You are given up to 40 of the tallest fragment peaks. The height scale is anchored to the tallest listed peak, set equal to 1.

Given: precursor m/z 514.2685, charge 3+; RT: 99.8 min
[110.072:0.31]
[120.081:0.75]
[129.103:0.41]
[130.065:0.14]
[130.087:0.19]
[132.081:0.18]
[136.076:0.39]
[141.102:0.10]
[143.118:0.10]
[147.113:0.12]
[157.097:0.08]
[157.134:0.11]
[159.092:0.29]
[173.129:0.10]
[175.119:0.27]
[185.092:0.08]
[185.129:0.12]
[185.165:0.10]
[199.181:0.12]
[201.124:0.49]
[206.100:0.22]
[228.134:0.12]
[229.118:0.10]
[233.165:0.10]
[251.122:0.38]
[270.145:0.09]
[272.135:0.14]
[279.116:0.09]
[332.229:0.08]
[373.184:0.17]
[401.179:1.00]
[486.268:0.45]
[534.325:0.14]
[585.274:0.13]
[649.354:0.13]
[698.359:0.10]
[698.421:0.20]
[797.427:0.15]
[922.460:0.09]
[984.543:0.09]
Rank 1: MFIGGLSWDTTK(+57.02)K, more likely than not
Annotation: 120.08 -> Imm-F, 129.10 -> y1-H2O, 130.09 -> y1-NH3, 147.11 -> y1, 159.09 -> Imm-W, 228.13 -> int. IGG, 251.12 -> a2, 279.12 -> b2, 332.23 -> y2, 534.33 -> y4, 649.35 -> y5, 922.46 -> y7

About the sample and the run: Sample origin: Mus musculus. Recorded for this sample: strain: C57BL/6J; material: isolated lung alveolar type 2 cells; genotype: Sftpc I73T knock-in with Emc3 deletion in AT2 cells (I73T/CreERT;Emc3 flox/flox). Protease: trypsin. Precursors were fragmented using HCD; instrument: Q Exactive HF.